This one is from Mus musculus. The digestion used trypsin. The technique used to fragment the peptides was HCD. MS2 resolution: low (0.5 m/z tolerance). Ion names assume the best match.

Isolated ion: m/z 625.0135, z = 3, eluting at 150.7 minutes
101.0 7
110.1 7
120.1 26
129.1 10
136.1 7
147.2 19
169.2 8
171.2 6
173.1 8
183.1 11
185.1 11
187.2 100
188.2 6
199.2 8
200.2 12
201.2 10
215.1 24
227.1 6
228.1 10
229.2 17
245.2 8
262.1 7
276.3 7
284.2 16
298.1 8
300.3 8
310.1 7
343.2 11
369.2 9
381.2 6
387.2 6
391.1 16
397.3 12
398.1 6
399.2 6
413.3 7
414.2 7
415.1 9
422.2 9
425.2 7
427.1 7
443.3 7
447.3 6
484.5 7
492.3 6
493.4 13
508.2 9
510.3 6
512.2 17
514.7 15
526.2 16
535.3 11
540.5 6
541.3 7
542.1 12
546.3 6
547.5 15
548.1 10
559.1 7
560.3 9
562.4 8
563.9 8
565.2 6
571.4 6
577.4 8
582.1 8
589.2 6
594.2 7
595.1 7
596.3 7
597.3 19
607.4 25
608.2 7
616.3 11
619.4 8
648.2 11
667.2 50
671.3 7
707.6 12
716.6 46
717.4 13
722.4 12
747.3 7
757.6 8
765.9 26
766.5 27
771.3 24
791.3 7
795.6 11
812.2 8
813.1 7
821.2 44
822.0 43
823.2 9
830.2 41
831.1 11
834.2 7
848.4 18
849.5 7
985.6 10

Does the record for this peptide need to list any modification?
Yes, this peptide carries carbamidomethylation on C14.

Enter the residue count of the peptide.
16 residues.

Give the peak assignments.
110.1 immonium H
120.1 immonium F
129.1 y1-H2O
147.2 y1
187.2 a2
215.1 b2
262.1 y2
343.2 b3
422.2 y3
493.4 y8^2+
535.3 y4
541.3 b5
563.9 b10^2+
619.4 p-H2O^3+
648.2 y5
667.2 y11^2+
716.6 y12^2+
765.9 y13^2+
830.2 y14^2+
848.4 y7
849.5 y7 iso1
985.6 y8

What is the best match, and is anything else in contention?
TLQVVSFLHTVLLC[Carbamidomethyl]DK
Reliability: 0.99

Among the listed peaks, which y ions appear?
y1, y2, y3, y4, y5, y7, y8, y11, y12, y13 and y14.

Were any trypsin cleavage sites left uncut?
It has none.

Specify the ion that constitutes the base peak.
The peak at m/z 187.2 comes from a2, that is, the first 2 residues (TL), charge 1+, minus CO.